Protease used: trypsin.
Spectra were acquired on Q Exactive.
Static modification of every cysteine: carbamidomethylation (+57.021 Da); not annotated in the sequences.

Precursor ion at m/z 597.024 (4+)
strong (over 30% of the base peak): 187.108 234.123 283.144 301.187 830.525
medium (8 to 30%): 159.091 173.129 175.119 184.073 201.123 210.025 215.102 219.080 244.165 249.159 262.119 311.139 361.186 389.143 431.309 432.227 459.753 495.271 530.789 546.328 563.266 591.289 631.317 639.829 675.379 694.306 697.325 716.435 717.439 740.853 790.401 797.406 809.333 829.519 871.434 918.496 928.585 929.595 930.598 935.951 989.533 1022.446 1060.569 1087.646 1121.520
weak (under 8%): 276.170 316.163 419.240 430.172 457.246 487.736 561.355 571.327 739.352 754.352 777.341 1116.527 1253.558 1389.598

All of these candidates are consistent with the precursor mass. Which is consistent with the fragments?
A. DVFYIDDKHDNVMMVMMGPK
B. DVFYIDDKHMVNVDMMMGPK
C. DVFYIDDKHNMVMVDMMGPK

B - DVFYIDDKHMVNVDMMMGPK.

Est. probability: 99%
Identified fragments:
- a2, 187.11
- y3, 301.19
- y4, 432.23
- y2, 244.17
- y7, 809.33
- b2, 215.10
- y6, 694.31
- y5, 563.27
- y10, 1121.52
- y9, 1022.45
- y12, 1389.60